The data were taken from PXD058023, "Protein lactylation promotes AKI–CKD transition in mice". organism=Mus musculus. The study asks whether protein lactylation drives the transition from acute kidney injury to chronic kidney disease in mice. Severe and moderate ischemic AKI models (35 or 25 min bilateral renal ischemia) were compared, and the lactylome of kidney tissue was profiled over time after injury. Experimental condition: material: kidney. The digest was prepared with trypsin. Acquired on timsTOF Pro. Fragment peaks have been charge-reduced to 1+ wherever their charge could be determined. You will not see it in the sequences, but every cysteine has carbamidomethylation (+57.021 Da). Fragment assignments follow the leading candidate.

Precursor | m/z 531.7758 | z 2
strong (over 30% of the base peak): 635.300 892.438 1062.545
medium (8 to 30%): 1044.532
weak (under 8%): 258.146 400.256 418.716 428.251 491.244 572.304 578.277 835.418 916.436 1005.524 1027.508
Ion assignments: 491.244 y5, 578.277 y6, 635.300 y7, 835.418 y8, 892.438 y9, 1005.524 y10, 428.251 b4, 572.304 b6, 916.436 b10, 400.256 a4, 1062.545 prec, 258.146 GK[Lactyl] internal
Rank 1: GIGK[Lactyl]GSSAADK
Match probability: 90%
Modified residues: lactylation on K4 | Monoisotopic mass: 1061.5353 Da | Mass error: +1.6 ppm | Matched intensity: 91% | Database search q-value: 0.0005 | Species: Mus musculus | Stretches of unproven order: S7-D10